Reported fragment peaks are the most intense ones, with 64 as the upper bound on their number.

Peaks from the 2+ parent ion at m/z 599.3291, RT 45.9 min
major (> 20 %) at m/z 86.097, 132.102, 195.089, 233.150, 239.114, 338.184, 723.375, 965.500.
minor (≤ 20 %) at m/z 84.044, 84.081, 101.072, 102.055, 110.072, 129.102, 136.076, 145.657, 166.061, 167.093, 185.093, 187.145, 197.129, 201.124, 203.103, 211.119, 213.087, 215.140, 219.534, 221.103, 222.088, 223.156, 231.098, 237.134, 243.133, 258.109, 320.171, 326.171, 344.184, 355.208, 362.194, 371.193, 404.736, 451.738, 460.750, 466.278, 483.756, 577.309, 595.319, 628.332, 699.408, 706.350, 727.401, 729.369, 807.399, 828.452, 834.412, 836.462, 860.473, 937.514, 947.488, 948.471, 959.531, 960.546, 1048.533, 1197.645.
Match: THVKEQLETL
Estimated probability: 0.99
Modifications: none; Formula: C52H88N14O18; Monoisotopic mass: 1196.6401 Da; Precursor error: +3.0 ppm; Intensity explained: 78%; Backbone bonds with an ion: 8 of 9; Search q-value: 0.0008; From protein: Condensin-2 complex subunit H2 (NCAPH2, Q6IBW4); Protein positions: 395-404; Protein's organism: Homo sapiens; Neutral mass: 1196.644 Da
Peaks accounted for: immonium E-H2O = 84.044; immonium K-NH3 = 84.081; immonium L/I = 86.097; immonium Q = 101.072; immonium E = 102.055; immonium H = 110.072; y1+ = 132.102; int ET-CO = 203.103; a2+ = 211.119; int ET-H2O = 213.087; y2-H2O+ = 215.140; b2-H2O+ = 221.103; int ET = 231.098; y2+ = 233.150; int HV = 237.134; b2+ = 239.114; int LE = 243.133; int EQ = 258.109; b3-H2O+ = 320.171; b3+ = 338.184; y3-H2O+ = 344.184; y3+ = 362.194; int EQL = 371.193; b4+ = 466.278; b5-H2O+ = 577.309; b5+ = 595.319; b6-NH3+ = 706.350; b6+ = 723.375; b7+ = 836.462; y7+ = 860.473; a8+ = 937.514; b8-H2O+ = 947.488; b8-NH3+ = 948.471; y8+ = 959.531; b8+ = 965.500; b9-H2O+ = 1048.533; precursor+ = 1197.645

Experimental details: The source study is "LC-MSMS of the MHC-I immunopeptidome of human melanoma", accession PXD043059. Sample organism: Homo sapiens. Sample conditions: extract: MHC class I immunoprecipitated peptides. Protease digestion: not performed. The instrument used was orbitrap.